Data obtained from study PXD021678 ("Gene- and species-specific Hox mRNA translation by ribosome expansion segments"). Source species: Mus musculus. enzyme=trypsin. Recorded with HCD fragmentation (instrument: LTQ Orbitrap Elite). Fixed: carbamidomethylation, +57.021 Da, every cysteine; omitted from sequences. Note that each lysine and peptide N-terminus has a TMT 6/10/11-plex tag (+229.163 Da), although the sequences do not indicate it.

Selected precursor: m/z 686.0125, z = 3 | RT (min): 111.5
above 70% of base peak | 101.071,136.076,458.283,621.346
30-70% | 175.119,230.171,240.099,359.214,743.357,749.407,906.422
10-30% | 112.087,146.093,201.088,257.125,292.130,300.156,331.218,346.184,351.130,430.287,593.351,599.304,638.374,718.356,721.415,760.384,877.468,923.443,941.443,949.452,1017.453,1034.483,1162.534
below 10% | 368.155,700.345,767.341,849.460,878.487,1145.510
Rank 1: EVYQQQQYGSGGRGNR (near certain, 99%)
Modified residues: only the fixed ones; Formula: C83[13C]4H135N28[15N]O29; Precursor mass error: +3.5 ppm; Matched intensity: 81%; Bonds covered: 9 of 15; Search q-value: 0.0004; Neutral mass: 2055.016 Da; Residues the ladder does not order: G9-R13, G14-N15
Fragment ions: {"Imm-Q": 101.071, "Imm-R-NH3": 112.087, "Imm-Y": 136.076, "y1": 175.119, "whole tag": 230.171, "internal QQ": 257.125, "internal YQ": 292.130, "y6-NH3²⁺": 300.156, "a1": 331.218, "y3": 346.184, "b1": 359.214, "a2": 430.287, "b2": 458.283, "a3": 593.351, "y6-NH3": 599.304, "b3": 621.346, "a4": 721.415, "y8-NH3": 743.357, "b4": 749.407, "y8": 760.384, "b5": 877.468, "y9-NH3": 906.422, "y9": 923.443, "y10-NH3": 1034.483, "y11-NH3": 1162.534}